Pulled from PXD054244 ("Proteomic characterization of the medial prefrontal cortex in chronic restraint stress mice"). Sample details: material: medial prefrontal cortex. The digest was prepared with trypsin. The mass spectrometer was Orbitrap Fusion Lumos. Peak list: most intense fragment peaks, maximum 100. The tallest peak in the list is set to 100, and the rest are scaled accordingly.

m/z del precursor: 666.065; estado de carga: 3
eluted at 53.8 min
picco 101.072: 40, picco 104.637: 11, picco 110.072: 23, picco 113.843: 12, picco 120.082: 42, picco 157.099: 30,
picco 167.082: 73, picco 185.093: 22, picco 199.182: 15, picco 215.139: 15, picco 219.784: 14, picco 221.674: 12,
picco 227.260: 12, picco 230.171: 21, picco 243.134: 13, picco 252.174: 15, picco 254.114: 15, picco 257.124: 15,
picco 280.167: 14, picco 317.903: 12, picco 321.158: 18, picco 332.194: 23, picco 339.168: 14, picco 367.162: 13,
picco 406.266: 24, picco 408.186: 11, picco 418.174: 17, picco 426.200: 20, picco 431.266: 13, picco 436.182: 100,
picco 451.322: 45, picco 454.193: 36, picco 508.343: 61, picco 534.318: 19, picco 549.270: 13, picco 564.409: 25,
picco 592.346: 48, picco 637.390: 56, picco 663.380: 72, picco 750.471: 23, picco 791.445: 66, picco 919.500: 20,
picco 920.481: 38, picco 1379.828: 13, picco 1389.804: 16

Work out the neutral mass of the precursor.
From (m/z − 1.00728) × 3 we get 1995.173 Da.

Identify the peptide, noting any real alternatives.
#1 [+304.2071]-TWAQQLTLLEGK[+304.2071] - 99%

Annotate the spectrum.
mz,ion
101.072,immonium Q
406.266,b1+
451.322,y1+
508.343,y2+
592.346,b2+
637.390,y3+
663.380,b3+
750.471,y4+
791.445,b4+
919.500,b5+

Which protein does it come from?
Nesprin-1 (Syne1, Q6ZWR6), residues 2976 to 2987.

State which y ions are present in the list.
y1, y2, y3 and y4.

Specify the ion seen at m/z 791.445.
m/z 791.445, ion b4+, the first 4 residues (TWAQ), charge 1+.